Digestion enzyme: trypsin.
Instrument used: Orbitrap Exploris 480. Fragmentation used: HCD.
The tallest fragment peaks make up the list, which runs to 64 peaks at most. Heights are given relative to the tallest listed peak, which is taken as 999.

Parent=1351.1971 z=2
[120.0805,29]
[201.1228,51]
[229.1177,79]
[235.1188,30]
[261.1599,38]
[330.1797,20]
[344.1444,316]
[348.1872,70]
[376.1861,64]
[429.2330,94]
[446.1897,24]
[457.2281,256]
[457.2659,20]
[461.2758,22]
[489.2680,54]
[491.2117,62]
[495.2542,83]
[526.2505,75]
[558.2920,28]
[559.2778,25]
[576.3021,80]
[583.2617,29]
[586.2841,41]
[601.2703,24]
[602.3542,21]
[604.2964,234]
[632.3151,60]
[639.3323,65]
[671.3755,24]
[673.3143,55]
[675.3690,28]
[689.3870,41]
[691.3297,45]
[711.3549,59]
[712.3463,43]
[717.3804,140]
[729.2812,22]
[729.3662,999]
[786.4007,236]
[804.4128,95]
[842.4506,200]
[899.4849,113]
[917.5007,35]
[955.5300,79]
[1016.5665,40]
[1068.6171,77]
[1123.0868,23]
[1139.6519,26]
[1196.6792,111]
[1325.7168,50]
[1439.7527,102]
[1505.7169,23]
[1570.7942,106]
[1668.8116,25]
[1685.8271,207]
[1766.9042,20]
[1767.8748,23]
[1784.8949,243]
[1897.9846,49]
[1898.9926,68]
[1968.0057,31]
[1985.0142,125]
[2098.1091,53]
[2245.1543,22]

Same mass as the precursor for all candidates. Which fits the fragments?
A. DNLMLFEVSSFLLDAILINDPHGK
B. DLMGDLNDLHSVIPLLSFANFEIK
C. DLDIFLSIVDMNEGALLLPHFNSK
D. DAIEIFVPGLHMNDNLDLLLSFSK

Answer: C, DLDIFLSIVDMNEGALLLPHFNSK. Compare the matched b and y ions: 1 for A, 2 for B, 28 for C and 0 for D.

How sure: 99%
Labelled peaks: 729.37 y6; 344.14 b3; 457.23 b4; 1784.89 y16; 786.40 b7-H2O; 604.30 b5; 1685.83 y15; 842.45 y7; 717.38 b6; 1985.01 y18; 899.48 b8-H2O; 1196.68 y11; 1570.79 y14; 1439.75 y13; 804.41 b7; 429.23 a4; 495.25 y4; 576.30 a5; 229.12 b2; 955.53 y8; 1068.62 y9; 348.19 y3; 1898.99 y17 isotope; 376.19 DIF internal; 632.32 y5; 711.35 y6-H2O; 489.27 LDIF internal; 2098.11 y19; 201.12 a2; 1325.72 y12; 1897.98 y17; 712.35 y6-NH3; 689.39 a6; 586.28 b5-H2O; 1016.57 b9; 261.16 IF internal; 917.50 b8; 235.12 PH internal; 120.08 F immonium; 583.26 PHFNS internal; 1139.65 y10; 1668.81 y15-NH3; 1123.09 y20^2; 1767.87 y16-NH3; 1505.72 b13; 2245.15 y20; 461.28 IFLS internal; 330.18 y3-H2O